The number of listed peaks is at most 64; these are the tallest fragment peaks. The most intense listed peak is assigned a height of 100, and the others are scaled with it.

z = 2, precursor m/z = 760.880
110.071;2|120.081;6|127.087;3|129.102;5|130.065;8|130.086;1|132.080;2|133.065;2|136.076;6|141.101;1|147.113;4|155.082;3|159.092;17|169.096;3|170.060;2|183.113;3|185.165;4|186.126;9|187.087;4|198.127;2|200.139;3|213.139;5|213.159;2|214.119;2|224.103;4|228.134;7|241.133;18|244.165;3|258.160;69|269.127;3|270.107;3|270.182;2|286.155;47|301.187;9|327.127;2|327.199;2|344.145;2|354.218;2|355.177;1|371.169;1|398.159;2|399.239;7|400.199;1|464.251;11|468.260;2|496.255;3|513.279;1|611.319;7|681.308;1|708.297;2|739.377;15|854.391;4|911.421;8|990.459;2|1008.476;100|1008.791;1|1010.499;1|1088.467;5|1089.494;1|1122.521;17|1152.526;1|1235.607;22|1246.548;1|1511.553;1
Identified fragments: 1008.476 is y10, 258.160 is a2, 286.155 is b2, 1235.607 is y12, 1122.521 is y11, 159.092 is imm W, 739.377 is y7, 464.251 is y4, 301.187 is y3, 911.421 is y9, 228.134 is internal-LN, 611.319 is y5, 399.239 is b3, 136.076 is imm Y, 120.081 is imm F, 129.102 is y1-H2O, 185.165 is internal-VL-CO, 147.113 is y1, 496.255 is b4-NH3, 244.165 is y2, 127.087 is internal-PG-CO, 155.082 is internal-PG, 200.139 is internal-LN-CO, 270.107 is internal-PGD, 213.159 is internal-VL, 990.459 is y10-H2O, 327.127 is internal-PGDG, 130.086 is y1-NH3, 513.279 is b4
Assignment: WVLNPGDGAFYGPK
Confidence: confident
Mods: none; Calculated monoisotopic mass: 1519.7460 Da; Cleavages seen: 10 of 13; Source protein: threonine--tRNA ligase (tars1, A8KC60); Protein positions: 525-538; Measured neutral mass: 1519.745 Da

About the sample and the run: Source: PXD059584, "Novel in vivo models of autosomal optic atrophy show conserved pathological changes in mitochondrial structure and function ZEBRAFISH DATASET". This one is from Danio rerio. 25 larval heads lysed in LYSE buffer with beads and sonication; iST kit (PreOmics) digestion; C18 nano-LC (Ultimate 3000 RSLCnano) on Q Exactive, HCD; MaxQuant label-free quantification. Sample details: material: larval heads. Digested with trypsin. Instrument of acquisition: Q Exactive. Peaks come from MaxQuant's processed lists, in which most multiply charged fragments are given as 1+.